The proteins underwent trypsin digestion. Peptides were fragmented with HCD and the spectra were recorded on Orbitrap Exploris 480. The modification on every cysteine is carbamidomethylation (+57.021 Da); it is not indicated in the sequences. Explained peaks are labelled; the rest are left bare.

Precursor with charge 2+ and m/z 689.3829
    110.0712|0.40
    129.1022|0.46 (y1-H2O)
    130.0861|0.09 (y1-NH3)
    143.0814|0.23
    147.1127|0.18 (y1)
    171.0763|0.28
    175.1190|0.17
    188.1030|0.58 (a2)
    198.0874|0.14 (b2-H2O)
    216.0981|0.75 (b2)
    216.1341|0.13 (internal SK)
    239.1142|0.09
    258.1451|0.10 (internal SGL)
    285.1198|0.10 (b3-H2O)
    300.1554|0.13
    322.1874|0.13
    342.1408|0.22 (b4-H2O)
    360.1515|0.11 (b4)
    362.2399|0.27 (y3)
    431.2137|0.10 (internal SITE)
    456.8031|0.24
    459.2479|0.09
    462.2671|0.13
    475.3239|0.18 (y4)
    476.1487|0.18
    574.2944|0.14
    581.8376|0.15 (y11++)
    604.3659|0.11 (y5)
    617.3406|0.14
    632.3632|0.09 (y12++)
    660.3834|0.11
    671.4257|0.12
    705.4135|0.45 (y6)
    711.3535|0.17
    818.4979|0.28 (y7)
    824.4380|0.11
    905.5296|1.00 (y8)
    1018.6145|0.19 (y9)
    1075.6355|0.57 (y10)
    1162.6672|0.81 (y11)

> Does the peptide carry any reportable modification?
No modifications to list.

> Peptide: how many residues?
13 residues in total.

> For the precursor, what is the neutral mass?
(m/z − 1.00728) × 2 = 1376.751 Da.

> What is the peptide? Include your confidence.
NTSGLSITEISKK
Confidence: 0.99

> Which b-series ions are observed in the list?
b2 and b4.

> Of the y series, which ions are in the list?
y1, y3, y4, y5, y6, y7, y8, y9, y10, y11 and y12.

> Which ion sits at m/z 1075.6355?
m/z 1075.6355 = y10; the last 10 residues (GLSITEISKK), charge 1+.

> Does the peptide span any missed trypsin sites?
Count: 1. Location: after K12.